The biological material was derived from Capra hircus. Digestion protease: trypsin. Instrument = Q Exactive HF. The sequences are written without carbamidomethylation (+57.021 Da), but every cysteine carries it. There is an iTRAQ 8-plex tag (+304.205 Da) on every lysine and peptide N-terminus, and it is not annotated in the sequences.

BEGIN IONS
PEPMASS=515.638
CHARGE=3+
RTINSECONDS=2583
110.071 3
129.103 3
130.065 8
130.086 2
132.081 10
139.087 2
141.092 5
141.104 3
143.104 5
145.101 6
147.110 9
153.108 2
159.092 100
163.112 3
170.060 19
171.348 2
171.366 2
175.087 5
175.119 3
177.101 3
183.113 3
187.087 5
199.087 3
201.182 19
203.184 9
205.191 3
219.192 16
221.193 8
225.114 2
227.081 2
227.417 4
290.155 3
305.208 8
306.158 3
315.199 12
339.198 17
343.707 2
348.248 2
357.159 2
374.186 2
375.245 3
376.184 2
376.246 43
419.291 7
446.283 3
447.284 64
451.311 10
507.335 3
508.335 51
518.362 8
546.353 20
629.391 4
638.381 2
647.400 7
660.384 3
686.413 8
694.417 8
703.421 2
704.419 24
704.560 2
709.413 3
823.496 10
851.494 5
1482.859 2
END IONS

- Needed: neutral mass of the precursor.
  Mass (neutral) 1543.892 Da, computed as (m/z − 1.00728) × 3.

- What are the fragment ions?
  451.311  y1+
508.335  y2+
694.417  y3+
376.246  b1+
447.284  b2+
546.353  b3+
647.400  b4+
704.419  b5+
851.494  b6+
339.198  y3-NH3++
629.391  b4-H2O+
686.413  b5-H2O+
348.248  a1+
419.291  a2+
518.362  a3+
823.496  a6+
159.092  Imm-W
305.208  cleaved tag

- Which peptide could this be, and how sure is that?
  AAVTGFWGK [0.99]